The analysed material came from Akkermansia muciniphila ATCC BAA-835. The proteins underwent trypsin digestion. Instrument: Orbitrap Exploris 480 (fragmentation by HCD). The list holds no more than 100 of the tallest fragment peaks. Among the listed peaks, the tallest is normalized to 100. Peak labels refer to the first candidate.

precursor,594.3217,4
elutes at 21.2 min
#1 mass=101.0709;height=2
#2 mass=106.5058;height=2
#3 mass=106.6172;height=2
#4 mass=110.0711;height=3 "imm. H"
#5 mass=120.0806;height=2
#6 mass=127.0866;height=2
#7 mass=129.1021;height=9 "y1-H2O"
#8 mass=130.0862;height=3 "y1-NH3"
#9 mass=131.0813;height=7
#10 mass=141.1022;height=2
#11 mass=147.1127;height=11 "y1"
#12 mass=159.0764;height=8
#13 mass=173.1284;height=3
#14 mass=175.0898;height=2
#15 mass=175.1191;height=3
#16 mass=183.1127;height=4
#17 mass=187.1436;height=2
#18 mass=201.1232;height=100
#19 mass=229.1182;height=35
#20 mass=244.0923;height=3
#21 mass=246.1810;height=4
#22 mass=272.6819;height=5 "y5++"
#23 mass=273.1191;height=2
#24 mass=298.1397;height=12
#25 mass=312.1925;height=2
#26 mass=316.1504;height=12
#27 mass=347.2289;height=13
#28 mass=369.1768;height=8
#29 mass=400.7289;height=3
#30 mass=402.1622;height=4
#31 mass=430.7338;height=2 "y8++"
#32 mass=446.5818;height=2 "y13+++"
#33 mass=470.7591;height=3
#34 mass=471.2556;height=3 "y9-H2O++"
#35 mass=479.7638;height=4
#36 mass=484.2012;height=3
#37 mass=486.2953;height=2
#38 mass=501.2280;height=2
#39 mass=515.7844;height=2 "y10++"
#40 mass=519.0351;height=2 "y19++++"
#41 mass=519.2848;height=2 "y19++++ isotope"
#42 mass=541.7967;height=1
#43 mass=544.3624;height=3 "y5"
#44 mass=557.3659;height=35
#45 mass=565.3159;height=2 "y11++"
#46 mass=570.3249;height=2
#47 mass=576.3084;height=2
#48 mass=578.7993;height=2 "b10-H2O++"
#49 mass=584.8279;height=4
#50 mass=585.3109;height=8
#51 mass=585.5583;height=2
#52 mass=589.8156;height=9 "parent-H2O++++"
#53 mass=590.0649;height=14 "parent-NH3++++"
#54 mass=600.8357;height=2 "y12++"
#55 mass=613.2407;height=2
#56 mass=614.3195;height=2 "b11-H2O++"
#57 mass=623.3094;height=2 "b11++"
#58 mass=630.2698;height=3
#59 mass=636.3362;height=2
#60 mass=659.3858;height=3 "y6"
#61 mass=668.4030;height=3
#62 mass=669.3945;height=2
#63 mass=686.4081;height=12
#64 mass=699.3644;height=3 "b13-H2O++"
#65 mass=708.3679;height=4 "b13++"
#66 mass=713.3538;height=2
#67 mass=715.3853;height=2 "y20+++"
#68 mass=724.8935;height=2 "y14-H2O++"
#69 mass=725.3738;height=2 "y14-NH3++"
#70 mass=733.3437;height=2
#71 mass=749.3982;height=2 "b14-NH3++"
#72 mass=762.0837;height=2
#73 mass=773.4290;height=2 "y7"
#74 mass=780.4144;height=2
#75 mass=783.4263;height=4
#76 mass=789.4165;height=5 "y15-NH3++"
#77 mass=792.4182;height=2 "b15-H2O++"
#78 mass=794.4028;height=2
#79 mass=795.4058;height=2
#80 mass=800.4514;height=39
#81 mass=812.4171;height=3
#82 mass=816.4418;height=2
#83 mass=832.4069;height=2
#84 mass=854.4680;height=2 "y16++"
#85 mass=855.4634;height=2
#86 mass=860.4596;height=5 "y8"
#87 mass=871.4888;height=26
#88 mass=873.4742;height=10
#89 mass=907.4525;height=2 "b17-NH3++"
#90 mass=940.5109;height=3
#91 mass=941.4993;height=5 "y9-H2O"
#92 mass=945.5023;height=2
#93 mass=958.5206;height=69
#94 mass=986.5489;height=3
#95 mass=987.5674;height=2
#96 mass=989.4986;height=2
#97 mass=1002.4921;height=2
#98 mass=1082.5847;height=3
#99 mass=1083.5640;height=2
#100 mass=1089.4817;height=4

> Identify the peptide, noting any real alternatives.
ETAHEVIKEHAVAVSNDLRAGK - 90%
Probably co-isolated: DLSANEPITVK, charge 2, m/z 593.82; its peaks: b2 = 229.1182, y2 = 246.1810, b3 = 316.1504, y3 = 347.2289, b5 = 501.2280, y5 = 557.3659, b6 = 630.2698, y6 = 686.4081, y7 = 800.4514, y8 = 871.4888, y9 = 958.5206